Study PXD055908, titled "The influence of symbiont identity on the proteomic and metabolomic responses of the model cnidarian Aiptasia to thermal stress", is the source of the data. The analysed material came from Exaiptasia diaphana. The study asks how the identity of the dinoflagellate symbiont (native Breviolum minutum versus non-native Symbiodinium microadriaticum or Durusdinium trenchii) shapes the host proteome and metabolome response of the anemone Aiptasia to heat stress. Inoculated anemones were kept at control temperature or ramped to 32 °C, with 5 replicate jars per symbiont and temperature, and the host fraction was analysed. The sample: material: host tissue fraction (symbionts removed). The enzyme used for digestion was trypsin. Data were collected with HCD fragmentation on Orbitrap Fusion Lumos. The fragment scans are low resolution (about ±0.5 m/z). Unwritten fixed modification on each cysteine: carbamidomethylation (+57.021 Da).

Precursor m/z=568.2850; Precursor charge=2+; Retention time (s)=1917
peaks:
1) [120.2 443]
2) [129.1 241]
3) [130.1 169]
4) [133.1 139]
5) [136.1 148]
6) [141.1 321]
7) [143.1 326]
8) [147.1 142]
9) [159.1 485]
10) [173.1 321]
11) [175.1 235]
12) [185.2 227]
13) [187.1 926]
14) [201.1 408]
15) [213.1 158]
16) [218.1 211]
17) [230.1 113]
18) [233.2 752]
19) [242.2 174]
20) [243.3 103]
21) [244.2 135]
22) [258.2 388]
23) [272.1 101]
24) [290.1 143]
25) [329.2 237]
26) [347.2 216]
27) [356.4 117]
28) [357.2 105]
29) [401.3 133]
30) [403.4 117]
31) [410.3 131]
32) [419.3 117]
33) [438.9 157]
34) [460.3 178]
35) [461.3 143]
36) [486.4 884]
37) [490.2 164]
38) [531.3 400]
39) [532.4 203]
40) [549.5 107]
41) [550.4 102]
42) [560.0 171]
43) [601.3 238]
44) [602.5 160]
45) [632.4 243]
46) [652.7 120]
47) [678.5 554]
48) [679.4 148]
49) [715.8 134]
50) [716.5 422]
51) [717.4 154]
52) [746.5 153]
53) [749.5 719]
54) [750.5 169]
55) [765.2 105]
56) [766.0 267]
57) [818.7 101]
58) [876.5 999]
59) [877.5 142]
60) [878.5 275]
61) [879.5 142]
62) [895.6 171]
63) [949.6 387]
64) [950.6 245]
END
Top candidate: GEAEAFAIEAK
Posterior probability: 0.99
Modified residues: none
Formula: C50H78N12O18
Precursor mass error: -0.2 ppm
Explained intensity: 39%
Bonds covered: 9 of 10
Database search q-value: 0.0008
Source protein: Band 7 domain-containing protein (A0A913XN71)
Protein positions: 322-332
Stretches of unproven order: G1-E2
Peak identities: 147.1 y1, 218.1 y2, 347.2 y3, 460.3 y4, 531.3 y5, 678.5 y6, 749.5 y7, 878.5 y8, 949.6 y9, 187.1 b2, 258.2 b3, 329.2 y3-H2O, 159.1 a2, 230.1 a3, 120.2 imm. F, 679.4 y6 13C, 750.5 y7 13C, 879.5 y8 13C, 950.6 y9 13C